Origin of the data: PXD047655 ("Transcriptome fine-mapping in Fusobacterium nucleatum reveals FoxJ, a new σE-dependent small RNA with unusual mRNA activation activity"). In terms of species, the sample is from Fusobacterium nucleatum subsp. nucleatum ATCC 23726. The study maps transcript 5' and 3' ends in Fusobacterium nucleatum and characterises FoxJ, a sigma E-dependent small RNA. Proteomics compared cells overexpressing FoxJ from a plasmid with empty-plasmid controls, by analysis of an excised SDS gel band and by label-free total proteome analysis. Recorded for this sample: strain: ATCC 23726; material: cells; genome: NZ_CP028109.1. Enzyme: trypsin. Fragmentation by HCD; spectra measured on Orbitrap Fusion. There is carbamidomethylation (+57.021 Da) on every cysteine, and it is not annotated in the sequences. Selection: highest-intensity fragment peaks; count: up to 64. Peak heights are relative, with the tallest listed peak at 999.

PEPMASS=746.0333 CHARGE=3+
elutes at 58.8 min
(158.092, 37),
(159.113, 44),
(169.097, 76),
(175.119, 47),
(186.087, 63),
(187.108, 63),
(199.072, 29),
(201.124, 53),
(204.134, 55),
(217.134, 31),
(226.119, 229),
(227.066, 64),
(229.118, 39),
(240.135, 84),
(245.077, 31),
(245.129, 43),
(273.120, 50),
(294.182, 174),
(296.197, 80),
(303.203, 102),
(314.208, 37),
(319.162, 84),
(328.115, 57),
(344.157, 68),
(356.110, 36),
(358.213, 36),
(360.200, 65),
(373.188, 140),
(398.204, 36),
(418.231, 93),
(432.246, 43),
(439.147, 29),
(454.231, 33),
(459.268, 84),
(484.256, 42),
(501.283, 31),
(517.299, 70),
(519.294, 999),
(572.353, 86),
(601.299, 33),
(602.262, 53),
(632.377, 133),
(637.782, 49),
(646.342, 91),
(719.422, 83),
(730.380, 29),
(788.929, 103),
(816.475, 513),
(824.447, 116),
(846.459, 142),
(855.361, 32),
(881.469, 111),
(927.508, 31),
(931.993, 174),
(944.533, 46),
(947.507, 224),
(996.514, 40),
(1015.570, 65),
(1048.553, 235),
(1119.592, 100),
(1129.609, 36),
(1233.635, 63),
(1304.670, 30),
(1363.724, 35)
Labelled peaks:
ion	m/z
y1-17	158.092
y1	175.119
internal-GGA	186.087
b2-18	227.066
b2	245.077
internal-TNAG	344.157
b3-18	356.110
internal-PFL	358.213
y4	360.200
internal-QPF	373.188
y5	459.268
y6	572.353
b11-18^2	602.262
b12-18^2	637.782
y7	719.422
y15^2	788.929
y8	816.475
y16^2	824.447
b8-18	855.361
y17^2	881.469
y9-17	927.508
y18^2	931.993
y9	944.533
y19^2	996.514
y10	1015.570
y11	1129.609
y13	1363.724
Leading candidate: EN[Deamidated]ETNAGRPHNAQPFLVGGAR
Estimated probability: 0.98
PTMs: deamidation on N2
Chemical formula: C94H146N32O32
Monoisotopic mass: 2235.0781 Da
Bonds covered: 15 of 20
Source protein: Autotransporter beta-domain protein (HMPREF0397_1283, D5RDJ8)
Position in protein: 365-385
Protein's organism: Fusobacterium nucleatum